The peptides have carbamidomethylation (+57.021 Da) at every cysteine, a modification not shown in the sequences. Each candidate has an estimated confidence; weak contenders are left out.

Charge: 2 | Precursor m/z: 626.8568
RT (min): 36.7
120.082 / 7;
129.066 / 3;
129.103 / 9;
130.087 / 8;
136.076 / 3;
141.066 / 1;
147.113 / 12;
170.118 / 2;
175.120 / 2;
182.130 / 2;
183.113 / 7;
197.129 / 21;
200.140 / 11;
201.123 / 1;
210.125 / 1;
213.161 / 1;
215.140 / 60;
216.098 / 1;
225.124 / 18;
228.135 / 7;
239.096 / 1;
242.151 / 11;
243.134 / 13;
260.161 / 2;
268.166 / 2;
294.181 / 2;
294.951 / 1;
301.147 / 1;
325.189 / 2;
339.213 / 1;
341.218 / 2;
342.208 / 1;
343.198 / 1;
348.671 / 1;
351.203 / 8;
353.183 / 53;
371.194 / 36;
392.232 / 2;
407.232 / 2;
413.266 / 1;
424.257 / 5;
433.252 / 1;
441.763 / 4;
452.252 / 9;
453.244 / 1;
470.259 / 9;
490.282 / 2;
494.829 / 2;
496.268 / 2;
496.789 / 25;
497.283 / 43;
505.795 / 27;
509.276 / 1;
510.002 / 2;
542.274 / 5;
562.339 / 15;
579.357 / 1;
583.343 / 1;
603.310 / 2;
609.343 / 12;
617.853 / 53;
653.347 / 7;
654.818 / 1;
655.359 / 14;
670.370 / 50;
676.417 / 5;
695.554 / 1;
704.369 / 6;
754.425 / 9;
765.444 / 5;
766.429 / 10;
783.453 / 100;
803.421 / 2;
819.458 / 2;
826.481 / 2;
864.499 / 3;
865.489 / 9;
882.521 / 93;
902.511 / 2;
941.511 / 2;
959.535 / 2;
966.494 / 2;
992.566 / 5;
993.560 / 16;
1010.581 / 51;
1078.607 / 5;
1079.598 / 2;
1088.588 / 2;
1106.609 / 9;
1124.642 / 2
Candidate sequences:
#1 ELQVLYRGFK (secure)
Molecular formula: C59H93N15O15
Theoretical neutral mass: 1251.6976 Da
Bonds covered: 8 of 9
Neutral mass: 1251.699 Da
Residues the ladder does not order: Y6-R7
Peak labels:
m/z 147.11: y(1)
m/z 294.18: y(2)
m/z 351.20: y(3)
m/z 670.37: y(5)
m/z 783.45: y(6)
m/z 392.23: y(6)(2+)
m/z 882.52: y(7)
m/z 441.76: y(7)(2+)
m/z 1010.58: y(8)
m/z 505.80: y(8)(2+)
m/z 562.34: y(9)(2+)
m/z 243.13: b(2)
m/z 371.19: b(3)
m/z 470.26: b(4)
m/z 583.34: b(5)
m/z 902.51: b(7)
m/z 959.54: b(8)
m/z 1106.61: b(9)
m/z 129.10: y(1)-H2O
m/z 130.09: y(1)-NH3
m/z 490.28: y(4)-NH3
m/z 653.35: y(5)-NH3
m/z 766.43: y(6)-NH3
m/z 865.49: y(7)-NH3
m/z 433.25: y(7)-NH3(2+)
m/z 993.56: y(8)-NH3
m/z 497.28: y(8)-NH3(2+)
m/z 225.12: b(2)-H2O
m/z 353.18: b(3)-H2O
m/z 452.25: b(4)-H2O
m/z 1088.59: b(9)-H2O
m/z 215.14: a(2)
m/z 343.20: a(3)
m/z 1078.61: a(9)
m/z 617.85: p-H2O(2+)
m/z 200.14: internal QV-CO
m/z 213.16: internal VL
m/z 228.14: internal QV
m/z 242.15: internal LQ
m/z 341.22: internal LQV
m/z 120.08: imm F
m/z 136.08: imm Y

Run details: Organism: Homo sapiens. Peptides were generated by digestion with trypsin. Ion dissociation was performed by HCD.